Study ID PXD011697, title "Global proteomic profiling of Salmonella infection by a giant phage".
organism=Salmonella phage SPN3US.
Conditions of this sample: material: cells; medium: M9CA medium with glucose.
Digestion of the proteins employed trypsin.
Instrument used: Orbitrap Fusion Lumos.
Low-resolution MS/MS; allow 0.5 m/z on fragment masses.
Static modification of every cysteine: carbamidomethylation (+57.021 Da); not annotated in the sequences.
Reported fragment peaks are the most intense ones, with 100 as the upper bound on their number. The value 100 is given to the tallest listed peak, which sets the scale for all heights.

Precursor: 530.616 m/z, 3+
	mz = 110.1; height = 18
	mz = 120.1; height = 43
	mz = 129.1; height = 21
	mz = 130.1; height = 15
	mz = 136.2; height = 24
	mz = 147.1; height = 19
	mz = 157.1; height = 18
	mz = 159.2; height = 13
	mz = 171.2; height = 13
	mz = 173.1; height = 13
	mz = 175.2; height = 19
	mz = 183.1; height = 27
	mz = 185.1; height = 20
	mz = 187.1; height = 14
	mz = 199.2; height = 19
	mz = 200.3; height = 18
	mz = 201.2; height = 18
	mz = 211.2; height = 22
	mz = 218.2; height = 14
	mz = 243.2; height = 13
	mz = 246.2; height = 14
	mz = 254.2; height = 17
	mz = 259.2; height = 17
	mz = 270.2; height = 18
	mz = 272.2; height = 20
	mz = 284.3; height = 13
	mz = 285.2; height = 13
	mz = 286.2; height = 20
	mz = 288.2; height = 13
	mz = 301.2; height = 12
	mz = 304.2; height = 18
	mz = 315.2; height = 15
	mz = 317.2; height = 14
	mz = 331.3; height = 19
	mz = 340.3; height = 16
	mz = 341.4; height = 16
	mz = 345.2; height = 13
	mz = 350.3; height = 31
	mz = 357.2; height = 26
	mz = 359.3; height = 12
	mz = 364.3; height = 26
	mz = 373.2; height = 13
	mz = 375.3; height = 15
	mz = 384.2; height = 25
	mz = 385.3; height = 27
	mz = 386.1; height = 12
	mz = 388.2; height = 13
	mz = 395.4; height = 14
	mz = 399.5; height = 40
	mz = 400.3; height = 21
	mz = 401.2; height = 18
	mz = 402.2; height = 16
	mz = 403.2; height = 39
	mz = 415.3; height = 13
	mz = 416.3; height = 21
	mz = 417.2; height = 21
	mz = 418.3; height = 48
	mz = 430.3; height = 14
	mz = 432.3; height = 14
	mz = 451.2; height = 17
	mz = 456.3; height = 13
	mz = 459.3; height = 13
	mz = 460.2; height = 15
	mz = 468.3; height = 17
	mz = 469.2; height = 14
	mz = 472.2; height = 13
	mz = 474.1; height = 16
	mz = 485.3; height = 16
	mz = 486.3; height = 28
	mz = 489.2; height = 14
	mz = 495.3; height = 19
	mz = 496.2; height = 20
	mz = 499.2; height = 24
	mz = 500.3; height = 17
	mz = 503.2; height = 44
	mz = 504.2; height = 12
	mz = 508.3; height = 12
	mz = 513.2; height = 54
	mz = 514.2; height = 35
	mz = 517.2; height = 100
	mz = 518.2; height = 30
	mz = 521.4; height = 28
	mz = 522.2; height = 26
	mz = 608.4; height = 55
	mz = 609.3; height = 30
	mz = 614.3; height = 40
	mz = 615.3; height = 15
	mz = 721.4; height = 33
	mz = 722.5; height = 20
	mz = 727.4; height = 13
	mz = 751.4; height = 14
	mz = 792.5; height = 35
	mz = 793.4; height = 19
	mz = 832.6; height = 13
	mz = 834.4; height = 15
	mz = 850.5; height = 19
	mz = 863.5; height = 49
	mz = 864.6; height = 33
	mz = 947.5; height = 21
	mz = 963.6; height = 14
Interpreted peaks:
b4+: 517.2
y6+: 608.4
y9+: 863.5
y5-H2O+: 503.2
immonium F: 120.1
b7++: 399.5
b5+: 614.3
b3+: 403.2
y8+: 792.5
y7+: 721.4
y9+ isotope: 864.6
b4+ isotope: 518.2
y5+: 521.4
b4-H2O+: 499.2
y1-H2O+: 129.1
y8+ isotope: 793.4
y1+: 147.1
b2+: 304.2
b5+ isotope: 615.3
y3+: 317.2
y9++: 432.3
y2+: 218.2
b6+: 727.4
y5-H2O+ isotope: 504.2
First choice: (ac)-M(ox)NVNPLAALSGFVAK
Posterior probability: 0.99
Bond coverage: 12 of 14; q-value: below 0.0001; Species: Salmonella phage; Measured neutral mass: 1588.826 Da; Stretches of unproven order: M1-N2, G11-F12